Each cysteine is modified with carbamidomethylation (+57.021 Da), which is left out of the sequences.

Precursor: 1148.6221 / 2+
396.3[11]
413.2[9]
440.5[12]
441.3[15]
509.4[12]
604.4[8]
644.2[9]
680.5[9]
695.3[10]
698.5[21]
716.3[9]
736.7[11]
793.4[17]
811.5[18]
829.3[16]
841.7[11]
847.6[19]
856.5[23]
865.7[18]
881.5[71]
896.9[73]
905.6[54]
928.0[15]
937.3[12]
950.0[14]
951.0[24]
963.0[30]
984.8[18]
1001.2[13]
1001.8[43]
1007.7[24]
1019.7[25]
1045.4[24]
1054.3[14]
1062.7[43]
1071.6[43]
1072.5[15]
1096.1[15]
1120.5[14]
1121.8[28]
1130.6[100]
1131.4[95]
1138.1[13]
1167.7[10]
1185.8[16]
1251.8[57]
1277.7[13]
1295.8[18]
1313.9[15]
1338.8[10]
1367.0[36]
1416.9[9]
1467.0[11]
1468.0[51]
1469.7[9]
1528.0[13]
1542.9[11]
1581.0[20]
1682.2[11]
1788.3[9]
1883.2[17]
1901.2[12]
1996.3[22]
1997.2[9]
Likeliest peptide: EELDQTLTDLHK[Label:13C(6)15N(2)]ENLLLQK[Label:13C(6)15N(2)]
Estimated probability: 0.99
Mods: a heavy SILAC label on K12 and a heavy SILAC label on K19
Calculated monoisotopic mass: 2295.2293 Da
Intensity explained: 50%
Bond coverage: 14 of 18
Protein match: 5-methyltetrahydropteroyltriglutamate--homocysteine methyltransferase (metE, A6QE38)
Protein positions: 35-53
Protein's organism: Staphylococcus aureus
Marked peaks:
396.3[11] y(3)
413.2[9] ?
440.5[12] ?
441.3[15] ?
509.4[12] y(4)
604.4[8] ?
644.2[9] ?
680.5[9] ?
695.3[10] ?
698.5[21] b(6)-H2O
716.3[9] b(6)
736.7[11] y(6)
793.4[17] ?
811.5[18] b(7)-H2O
829.3[16] ?
841.7[11] y(14)++
847.6[19] y(7)-H2O
856.5[23] ?
865.7[18] y(7)
881.5[71] ?
896.9[73] y(15)-H2O++
905.6[54] y(15)++
928.0[15] ?
937.3[12] ?
950.0[14] ?
951.0[24] ?
963.0[30] ?
984.8[18] y(8)-NH3
1001.2[13] ?
1001.8[43] y(8)
1007.7[24] b(17)++
1019.7[25] y(17)++
1045.4[24] b(9)
1054.3[14] ?
1062.7[43] ?
1071.6[43] b(18)++
1072.5[15] ?
1096.1[15] ?
1120.5[14] ?
1121.8[28] y(9)-NH3
1130.6[100] ?
1131.4[95] ?
1138.1[13] ?
1167.7[10] ?
1185.8[16] ?
1251.8[57] y(10)
1277.7[13] b(11)-H2O
1295.8[18] b(11)
1313.9[15] ?
1338.8[10] ?
1367.0[36] y(11)
1416.9[9] ?
1467.0[11] ?
1468.0[51] y(12)
1469.7[9] ?
1528.0[13] ?
1542.9[11] b(13)-H2O
1581.0[20] y(13)
1682.2[11] y(14)
1788.3[9] ?
1883.2[17] b(16)-H2O
1901.2[12] b(16)
1996.3[22] b(17)-H2O
1997.2[9] ?

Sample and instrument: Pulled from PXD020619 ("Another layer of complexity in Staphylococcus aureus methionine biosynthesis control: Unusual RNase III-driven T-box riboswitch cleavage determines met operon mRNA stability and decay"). Taxonomy: Staphylococcus aureus subsp. aureus str. Newman. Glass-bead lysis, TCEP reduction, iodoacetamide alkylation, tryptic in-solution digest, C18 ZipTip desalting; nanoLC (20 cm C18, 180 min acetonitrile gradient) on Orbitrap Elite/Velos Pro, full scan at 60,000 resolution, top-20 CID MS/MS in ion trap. Cleaved with trypsin. Fragments were measured at unit resolution, so match them within 0.5 m/z.